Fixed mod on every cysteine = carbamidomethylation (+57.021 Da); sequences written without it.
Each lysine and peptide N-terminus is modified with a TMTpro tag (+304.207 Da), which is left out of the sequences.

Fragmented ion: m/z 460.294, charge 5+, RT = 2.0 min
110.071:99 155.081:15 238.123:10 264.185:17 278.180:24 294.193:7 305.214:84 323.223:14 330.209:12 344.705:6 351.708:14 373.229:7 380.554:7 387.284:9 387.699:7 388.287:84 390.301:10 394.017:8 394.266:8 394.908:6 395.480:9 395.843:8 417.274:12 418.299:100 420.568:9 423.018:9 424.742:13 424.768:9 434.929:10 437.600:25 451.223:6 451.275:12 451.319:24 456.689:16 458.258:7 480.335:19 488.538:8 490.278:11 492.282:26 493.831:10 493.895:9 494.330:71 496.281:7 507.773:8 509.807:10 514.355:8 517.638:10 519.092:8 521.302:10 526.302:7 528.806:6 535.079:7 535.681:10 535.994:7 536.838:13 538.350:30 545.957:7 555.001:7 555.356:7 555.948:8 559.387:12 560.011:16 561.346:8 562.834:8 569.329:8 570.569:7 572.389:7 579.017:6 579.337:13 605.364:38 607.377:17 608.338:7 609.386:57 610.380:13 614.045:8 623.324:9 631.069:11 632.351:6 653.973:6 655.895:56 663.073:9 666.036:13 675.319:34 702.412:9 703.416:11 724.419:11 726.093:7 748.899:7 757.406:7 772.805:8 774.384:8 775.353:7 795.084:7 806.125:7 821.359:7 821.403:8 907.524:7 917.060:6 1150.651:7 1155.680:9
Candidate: LHKPGKDASK
Est. probability: 99%
Other possibilities: n/a
Elemental formula: C79[13C]28H181N19[15N]8O26 | Monoisotopic mass: 2296.4373 Da | Matched intensity: 42% | Backbone bonds with an ion: 8 of 9 | From protein: Myelin protein P0 (MPZ, P25189) | Position in protein: 202-211 | Organism: Homo sapiens | Precursor neutral mass: 2296.434 Da | Residues whose order the peaks leave open: G5-K6
Fragment annotation:
ion	m/z
immonium H	110.07
b2++	278.18
cleaved tag	305.21
a1	390.30
b1	418.30
y7+++	437.60
y1	451.32
prec-H2O^5	456.69
b3++	494.33
y2	538.35
b2	555.36
y6++	607.38
y3	609.39
y7++	655.90
PGKD internal	702.41
y4	724.42

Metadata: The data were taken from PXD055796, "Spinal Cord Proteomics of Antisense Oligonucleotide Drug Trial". The sample was obtained from Homo sapiens. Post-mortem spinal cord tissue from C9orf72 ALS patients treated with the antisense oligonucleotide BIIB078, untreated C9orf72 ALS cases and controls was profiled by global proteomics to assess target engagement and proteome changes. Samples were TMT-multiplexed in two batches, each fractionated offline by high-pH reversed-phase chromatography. Recorded for this sample: run type: fraction series; material: spinal cord tissue; extract: high-pH reversed-phase peptide fraction; fraction: 49. Protein digestion was performed with trypsin. Instrument = Orbitrap Astral; fragmentation = HCD.